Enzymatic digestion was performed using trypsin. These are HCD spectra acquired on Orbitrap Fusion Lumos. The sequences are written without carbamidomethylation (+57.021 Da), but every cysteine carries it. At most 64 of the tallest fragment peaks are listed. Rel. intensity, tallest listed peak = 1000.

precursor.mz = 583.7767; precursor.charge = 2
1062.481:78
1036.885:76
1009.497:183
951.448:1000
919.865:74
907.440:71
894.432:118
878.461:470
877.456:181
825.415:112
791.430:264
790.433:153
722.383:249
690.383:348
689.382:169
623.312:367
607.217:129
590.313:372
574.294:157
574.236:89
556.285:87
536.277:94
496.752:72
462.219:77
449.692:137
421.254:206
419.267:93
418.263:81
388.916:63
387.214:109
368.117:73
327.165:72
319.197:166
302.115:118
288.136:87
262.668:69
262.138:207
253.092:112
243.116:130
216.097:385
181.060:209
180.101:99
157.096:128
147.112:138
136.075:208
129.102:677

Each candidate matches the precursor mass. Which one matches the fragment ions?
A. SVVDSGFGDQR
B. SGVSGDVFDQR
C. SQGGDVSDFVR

Candidate C. Matched b and y ions by option: 0 for A, 1 for B and 7 for C.

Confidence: 99%
What each peak is: 216.097 (b2); 421.254 (y3); 536.277 (y4); 623.312 (y5); 722.383 (y6); 894.432 (y8); 951.448 (y9); 1062.481 (y10-NH3)
Apparently also in the isolation window: GVMSTVGDVTAK, 2+, precursor 582.80. Ions: 147.112 (y1); 157.096 (b2); 288.136 (b3); 319.197 (y3); 418.263 (y4); 590.313 (y6); 689.382 (y7); 790.433 (y8); 877.456 (y9)